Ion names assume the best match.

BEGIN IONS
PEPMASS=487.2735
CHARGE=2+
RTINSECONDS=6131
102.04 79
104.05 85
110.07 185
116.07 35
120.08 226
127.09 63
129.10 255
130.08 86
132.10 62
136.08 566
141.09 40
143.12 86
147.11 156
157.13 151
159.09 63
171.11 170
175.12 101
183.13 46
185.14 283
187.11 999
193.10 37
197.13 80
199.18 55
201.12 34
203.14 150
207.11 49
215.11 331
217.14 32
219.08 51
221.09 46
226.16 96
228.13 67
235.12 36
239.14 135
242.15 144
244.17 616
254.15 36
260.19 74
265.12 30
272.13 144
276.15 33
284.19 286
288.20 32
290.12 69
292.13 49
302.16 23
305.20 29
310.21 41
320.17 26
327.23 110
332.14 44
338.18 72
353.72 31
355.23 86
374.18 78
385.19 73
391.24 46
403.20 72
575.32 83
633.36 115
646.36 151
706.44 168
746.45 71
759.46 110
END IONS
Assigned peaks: 147.11 is y1 +K | 244.17 is y2 +P | 575.32 is y5 +SMI | 646.36 is y6 +A | 187.11 is a2 | 284.19 is int VLA | 290.12 is int ASM | 403.20 is int LASM | 104.05 is Imm-M
Plausible peptides:
1) DVLASMIPK	high
PTMs: none; Elemental formula: C43H76N10O13S; Monoisotopic mass: 972.5314 Da; Error: +1.1 ppm; Matched intensity: 32%; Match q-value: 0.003; Source protein: Citrate synthase (CS, A0A8V1A0Y3); Protein positions: 39-47; Neutral mass: 972.532 Da; Stretches of unproven order: D1-L3, S5-I7

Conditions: Derived from Gallus gallus. The enzyme used for digestion was trypsin. The experiment used Q Exactive as its mass spectrometer.